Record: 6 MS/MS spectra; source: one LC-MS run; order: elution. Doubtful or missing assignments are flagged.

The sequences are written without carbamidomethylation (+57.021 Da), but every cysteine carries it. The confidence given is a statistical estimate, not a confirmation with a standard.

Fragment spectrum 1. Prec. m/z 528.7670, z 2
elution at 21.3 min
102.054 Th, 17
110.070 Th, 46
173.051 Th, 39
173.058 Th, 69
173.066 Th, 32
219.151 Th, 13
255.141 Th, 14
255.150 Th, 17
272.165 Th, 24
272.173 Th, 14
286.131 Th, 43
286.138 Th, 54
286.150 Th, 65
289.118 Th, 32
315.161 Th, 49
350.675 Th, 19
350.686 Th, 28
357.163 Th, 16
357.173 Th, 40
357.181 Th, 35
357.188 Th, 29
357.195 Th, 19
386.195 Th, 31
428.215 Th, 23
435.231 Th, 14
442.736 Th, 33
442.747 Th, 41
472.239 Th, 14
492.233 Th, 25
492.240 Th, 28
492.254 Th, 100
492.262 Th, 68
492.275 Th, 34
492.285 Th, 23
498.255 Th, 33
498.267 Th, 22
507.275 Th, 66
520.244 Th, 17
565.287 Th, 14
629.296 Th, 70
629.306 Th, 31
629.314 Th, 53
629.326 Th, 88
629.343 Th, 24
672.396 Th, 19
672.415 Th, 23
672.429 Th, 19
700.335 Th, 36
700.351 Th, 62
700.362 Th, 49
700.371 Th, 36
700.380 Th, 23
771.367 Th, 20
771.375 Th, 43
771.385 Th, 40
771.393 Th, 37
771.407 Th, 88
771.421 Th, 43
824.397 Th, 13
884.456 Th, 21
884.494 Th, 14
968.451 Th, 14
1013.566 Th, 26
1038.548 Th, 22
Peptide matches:
  [+43.0058]-ELAAHGYPR (0.90)
Peak identities: imm(E) = 102.054 | imm(H) = 110.070 | b1 = 173.058 | y2-NH3 = 255.141 | y2 = 272.173 | b2 = 286.138 | y5(2+) = 315.161 | y6(2+) = 350.675 | b3 = 357.173 | y7(2+) = 386.195 | b4 = 428.215 | y3 = 435.231 | y8(2+) = 442.736 | y4 = 492.254 | precursor-NH3(2+) = 520.244 | y5 = 629.314 | y6 = 700.351 | y7 = 771.393

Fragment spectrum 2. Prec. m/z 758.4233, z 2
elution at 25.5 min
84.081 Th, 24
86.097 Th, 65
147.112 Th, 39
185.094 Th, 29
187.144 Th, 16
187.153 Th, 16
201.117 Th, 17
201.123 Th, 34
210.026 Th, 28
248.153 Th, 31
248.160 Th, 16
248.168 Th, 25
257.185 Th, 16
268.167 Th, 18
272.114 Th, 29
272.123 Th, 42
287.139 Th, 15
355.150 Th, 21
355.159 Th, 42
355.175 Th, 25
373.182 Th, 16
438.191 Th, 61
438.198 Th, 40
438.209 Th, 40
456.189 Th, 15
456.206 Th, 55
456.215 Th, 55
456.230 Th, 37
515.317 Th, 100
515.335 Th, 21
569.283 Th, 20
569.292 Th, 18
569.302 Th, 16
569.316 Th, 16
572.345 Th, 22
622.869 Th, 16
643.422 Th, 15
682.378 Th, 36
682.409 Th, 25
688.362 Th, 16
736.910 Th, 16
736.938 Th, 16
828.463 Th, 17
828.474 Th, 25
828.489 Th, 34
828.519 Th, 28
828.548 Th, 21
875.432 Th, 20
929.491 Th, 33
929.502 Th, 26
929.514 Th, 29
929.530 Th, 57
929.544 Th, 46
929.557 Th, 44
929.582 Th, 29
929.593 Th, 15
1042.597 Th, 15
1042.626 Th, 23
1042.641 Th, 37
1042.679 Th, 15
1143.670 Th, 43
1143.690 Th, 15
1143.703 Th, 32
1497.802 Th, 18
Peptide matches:
  [+43.0058]-DLTTITGQKPAVTK (0.75)
  anything else (0.25)
Peak identities: imm(K-NH3) = 84.081 | imm(L/I) = 86.097 | y1 = 147.112 | y2 = 248.160 | internal PAV = 268.167 | b2 = 272.123 | b3-H2O = 355.159 | b4-H2O = 456.206 | y5 = 515.317 | b5-H2O = 569.292 | y11(2+) = 572.345 | y12(2+) = 622.869 | y6 = 643.422 | b6 = 688.362 | y8 = 828.489 | y9 = 929.544 | y10 = 1042.626 | y11 = 1143.670

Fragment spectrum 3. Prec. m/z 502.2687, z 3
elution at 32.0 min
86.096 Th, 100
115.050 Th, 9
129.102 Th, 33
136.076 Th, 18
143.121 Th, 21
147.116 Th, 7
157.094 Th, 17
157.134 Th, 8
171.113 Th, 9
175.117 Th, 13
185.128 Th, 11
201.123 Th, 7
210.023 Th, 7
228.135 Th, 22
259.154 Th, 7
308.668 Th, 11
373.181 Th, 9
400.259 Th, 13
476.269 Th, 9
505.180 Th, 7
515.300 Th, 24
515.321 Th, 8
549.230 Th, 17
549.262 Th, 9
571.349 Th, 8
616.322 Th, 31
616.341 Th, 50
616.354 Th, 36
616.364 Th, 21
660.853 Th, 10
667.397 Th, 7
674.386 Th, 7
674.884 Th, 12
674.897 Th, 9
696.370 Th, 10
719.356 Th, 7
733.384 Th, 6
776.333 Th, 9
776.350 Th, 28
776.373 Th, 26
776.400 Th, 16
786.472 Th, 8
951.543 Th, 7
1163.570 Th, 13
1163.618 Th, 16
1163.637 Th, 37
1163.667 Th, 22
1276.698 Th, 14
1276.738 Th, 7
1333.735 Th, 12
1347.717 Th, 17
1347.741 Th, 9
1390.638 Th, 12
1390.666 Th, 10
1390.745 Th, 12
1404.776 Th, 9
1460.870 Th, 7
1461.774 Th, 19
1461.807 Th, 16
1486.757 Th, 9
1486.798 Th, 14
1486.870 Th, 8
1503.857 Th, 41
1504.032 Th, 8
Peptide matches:
  [+43.0058]-AYRDLGGLTDRPK (0.35)
  anything else (0.65)
Peak identities: imm(L/I) = 86.096 | b1 = 115.050 | y1-H2O = 129.102 | imm(Y) = 136.076 | internal LGG = 228.135 | internal TDR = 373.181 | y3 = 400.259 | y4 = 515.300 | y5 = 616.341 | b6 = 719.356 | b7 = 776.373 | y12 = 1390.745

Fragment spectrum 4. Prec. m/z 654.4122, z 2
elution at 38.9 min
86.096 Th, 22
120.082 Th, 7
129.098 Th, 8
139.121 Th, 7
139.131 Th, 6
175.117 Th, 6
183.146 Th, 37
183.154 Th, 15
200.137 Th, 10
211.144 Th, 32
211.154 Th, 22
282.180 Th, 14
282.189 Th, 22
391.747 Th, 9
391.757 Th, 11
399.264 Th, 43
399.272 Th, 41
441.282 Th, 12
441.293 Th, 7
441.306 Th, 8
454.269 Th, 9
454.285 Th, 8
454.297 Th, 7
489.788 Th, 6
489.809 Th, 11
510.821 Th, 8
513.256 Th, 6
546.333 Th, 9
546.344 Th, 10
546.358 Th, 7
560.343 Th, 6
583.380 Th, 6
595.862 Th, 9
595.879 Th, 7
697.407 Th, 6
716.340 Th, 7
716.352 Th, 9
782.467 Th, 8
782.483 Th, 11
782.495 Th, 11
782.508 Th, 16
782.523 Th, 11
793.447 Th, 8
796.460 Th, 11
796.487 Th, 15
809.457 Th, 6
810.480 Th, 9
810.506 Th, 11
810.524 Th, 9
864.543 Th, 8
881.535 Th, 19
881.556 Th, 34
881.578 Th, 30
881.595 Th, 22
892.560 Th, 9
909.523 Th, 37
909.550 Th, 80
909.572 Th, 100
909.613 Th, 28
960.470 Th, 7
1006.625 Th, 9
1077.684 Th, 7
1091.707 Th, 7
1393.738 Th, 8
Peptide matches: no confident match

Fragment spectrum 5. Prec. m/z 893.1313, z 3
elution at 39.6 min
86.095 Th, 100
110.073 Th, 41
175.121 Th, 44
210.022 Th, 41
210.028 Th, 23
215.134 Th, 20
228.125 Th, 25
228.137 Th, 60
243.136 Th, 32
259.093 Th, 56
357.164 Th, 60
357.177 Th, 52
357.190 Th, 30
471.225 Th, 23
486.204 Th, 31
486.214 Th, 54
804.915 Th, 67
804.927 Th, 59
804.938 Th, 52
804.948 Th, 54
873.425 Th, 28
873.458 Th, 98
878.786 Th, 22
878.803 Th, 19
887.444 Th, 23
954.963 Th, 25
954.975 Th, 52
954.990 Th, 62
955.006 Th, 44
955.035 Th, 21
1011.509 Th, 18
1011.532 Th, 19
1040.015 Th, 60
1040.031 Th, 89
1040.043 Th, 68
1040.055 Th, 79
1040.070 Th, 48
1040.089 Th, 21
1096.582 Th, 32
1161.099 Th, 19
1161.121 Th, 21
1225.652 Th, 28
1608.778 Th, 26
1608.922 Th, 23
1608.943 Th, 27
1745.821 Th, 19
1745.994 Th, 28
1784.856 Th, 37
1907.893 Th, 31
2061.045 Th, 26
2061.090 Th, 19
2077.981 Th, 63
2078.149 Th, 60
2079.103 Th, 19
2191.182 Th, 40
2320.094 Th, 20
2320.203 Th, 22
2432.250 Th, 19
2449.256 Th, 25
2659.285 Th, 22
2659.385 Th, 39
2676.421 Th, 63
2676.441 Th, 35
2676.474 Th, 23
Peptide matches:
  [+43.0058]-AIEEIGLYHPVQNPSRIEVNAER (0.35)
  anything else (0.65)
Peak identities: imm(L/I) = 86.095 | imm(H) = 110.073 | y1 = 175.121 | b2 = 228.137 | b3 = 357.177 | y3-H2O = 357.190 | y4-H2O = 471.225 | b4 = 486.214 | y14(2+) = 804.927 | y15(2+) = 873.458 | precursor-NH3(3+) = 887.444 | y16(2+) = 954.990 | y17(2+) = 1011.532 | y18(2+) = 1040.043 | y19(2+) = 1096.582 | y20(2+) = 1161.099 | y18-H2O = 2061.045 | y18 = 2079.103 | y21-H2O = 2432.250

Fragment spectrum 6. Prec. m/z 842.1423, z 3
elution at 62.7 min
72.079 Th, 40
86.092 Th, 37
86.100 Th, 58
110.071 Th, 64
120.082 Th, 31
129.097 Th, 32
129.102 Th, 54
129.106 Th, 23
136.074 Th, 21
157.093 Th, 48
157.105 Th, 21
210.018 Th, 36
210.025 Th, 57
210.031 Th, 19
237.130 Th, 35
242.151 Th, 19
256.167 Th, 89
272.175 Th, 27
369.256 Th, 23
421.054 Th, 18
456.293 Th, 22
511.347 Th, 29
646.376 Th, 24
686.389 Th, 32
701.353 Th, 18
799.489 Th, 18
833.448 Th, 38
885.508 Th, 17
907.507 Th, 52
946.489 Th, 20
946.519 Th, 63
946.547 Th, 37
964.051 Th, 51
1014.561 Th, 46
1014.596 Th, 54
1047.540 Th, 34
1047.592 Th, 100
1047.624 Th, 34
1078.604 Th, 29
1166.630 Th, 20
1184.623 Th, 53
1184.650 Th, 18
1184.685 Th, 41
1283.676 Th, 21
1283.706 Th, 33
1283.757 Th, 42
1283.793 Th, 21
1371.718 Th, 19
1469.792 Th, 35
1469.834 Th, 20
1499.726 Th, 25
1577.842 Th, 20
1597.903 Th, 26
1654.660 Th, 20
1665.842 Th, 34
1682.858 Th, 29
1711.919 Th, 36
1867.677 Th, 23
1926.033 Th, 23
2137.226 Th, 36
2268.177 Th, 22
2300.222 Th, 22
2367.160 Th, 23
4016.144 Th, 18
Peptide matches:
  [+43.0058]-LVLQTITDKSVVHTLFTEIAPR (0.80)
  anything else (0.20)
Peak identities: imm(V) = 72.079 | imm(L/I) = 86.100 | imm(H) = 110.071 | imm(F) = 120.082 | a1 = 129.102 | internal LQ = 242.151 | b2 = 256.167 | y2 = 272.175 | b3 = 369.256 | y4 = 456.293 | y6 = 686.389 | y7 = 833.448 | y16(2+) = 907.507 | y8 = 946.547 | y17(2+) = 964.051 | y18(2+) = 1014.561 | y9 = 1047.592 | y19(2+) = 1078.604 | y10-H2O = 1166.630 | y10 = 1184.650 | y21(2+) = 1184.685 | y11 = 1283.706 | y13 = 1469.792 | y14 = 1597.903

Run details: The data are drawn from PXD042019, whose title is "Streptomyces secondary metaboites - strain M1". Sampled organism(s): Streptomyces globisporus. Sample details: strain: M1 (rhizosphere isolate); material: mycelium (intracellular proteins); time: 3 days; extract: tryptic/Lys-C peptides of TCA-precipitated protein. Proteins were subjected to digestion with trypsin. Instrument = TripleTOF 5600.